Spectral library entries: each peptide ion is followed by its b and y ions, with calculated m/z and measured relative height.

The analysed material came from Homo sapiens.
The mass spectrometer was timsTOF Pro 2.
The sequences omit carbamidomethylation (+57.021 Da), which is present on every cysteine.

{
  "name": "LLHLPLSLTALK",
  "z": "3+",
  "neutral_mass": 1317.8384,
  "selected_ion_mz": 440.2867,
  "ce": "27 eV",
  "peaks": {"260.197": [50, "y2"],"331.234": [74, "y3"],"364.234": [89, "b3"],"387.747": [93, "b7^2+"],"432.282": [45, "y4"],"477.318": [100, "b4"],"478.313": [45, "y9^2+"],"545.366": [56, "y5"],"546.842": [70, "y10^2+"],"574.371": [91, "b5"],"632.398": [60, "y6"],"687.455": [55, "b6"],"745.482": [39, "y7"],"774.487": [37, "b7"],"842.535": [34, "y8"],"887.571": [6, "b8"],"955.619": [21, "y9"]}
}

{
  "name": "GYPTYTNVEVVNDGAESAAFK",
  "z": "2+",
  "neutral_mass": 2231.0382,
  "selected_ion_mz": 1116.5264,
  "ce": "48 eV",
  "peaks": {"419.193": [64, "b4"],"582.256": [25, "b5"],"652.330": [100, "y6"],"683.304": [45, "b6"],"723.367": [35, "y7"],"780.389": [36, "y8"],"797.346": [48, "b7"],"895.416": [40, "y9"],"896.415": [50, "b8"],"1009.458": [81, "y10"],"1025.457": [47, "b9"],"1108.527": [50, "y11"],"1124.526": [45, "b10"],"1207.595": [68, "y12"],"1223.594": [50, "b11"],"1336.638": [68, "y13"],"1337.637": [33, "b12"],"1650.797": [17, "y16"]}
}

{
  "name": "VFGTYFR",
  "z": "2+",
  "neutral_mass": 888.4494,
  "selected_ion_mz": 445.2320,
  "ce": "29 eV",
  "peaks": {"485.251": [69, "y3"],"568.277": [91, "b5"],"586.298": [82, "y4"],"643.320": [100, "y5"],"715.345": [9, "b6"],"790.388": [68, "y6"]}
}

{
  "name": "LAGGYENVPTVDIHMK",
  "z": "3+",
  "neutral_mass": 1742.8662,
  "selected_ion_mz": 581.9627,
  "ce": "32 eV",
  "peaks": {"278.153": [18, "y2"],"299.171": [17, "b4"],"322.165": [26, "y5^2+"],"415.212": [22, "y3"],"462.235": [18, "b5"],"470.750": [27, "y8^2+"],"520.284": [38, "y9^2+"],"528.296": [34, "y4"],"591.277": [13, "b6"],"643.323": [16, "y5"],"705.320": [17, "b7"],"723.358": [20, "y12^2+"],"742.392": [17, "y6"],"780.380": [26, "y14^2+"],"804.389": [8, "b8"],"815.898": [17, "y15^2+"],"843.439": [31, "y7"],"940.492": [100, "y8"],"1002.489": [9, "b10"],"1039.560": [13, "y9"],"1153.603": [28, "y10"]}
}

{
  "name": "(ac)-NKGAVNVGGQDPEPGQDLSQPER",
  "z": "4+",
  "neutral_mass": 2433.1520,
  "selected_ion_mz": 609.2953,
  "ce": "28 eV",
  "peaks": {"734.339": [29, "y13^2+"],"795.879": [41, "b16^2+"],"798.368": [91, "y14^2+"],"855.390": [86, "y16^2+"],"953.451": [65, "b19^2+"],"961.946": [39, "y18^2+"],"967.496": [17, "b10"],"1011.480": [84, "y19^2+"],"1017.480": [100, "b20^2+"],"1046.998": [69, "y20^2+"],"1066.006": [67, "b21^2+"],"1075.509": [31, "y21^2+"]}
}

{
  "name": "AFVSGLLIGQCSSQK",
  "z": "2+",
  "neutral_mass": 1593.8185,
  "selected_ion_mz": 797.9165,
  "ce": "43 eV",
  "peaks": {"219.113": [11, "b2"],"318.181": [12, "b3"],"362.203": [16, "y3"],"405.213": [12, "b4"],"449.235": [28, "y4"],"462.235": [9, "b5"],"575.319": [18, "b6"],"609.266": [17, "y5"],"688.403": [8, "b7"],"737.325": [19, "y6"],"794.346": [100, "y7"],"801.487": [18, "b8"],"907.430": [72, "y8"],"986.567": [8, "b10"],"1020.514": [52, "y9"],"1133.598": [12, "y10"],"1146.598": [13, "b11"],"1190.620": [11, "y11"],"1233.630": [13, "b12"],"1277.652": [20, "y12"],"1376.720": [15, "y13"]}
}

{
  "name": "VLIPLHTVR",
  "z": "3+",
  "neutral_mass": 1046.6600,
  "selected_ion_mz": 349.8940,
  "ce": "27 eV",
  "peaks": {"256.651": [18, "y4^2+"],"274.187": [38, "y2"],"313.193": [35, "y5^2+"],"361.719": [37, "y6^2+"],"375.235": [20, "y3"],"512.294": [55, "y4"],"625.378": [62, "y5"],"722.431": [100, "y6"]}
}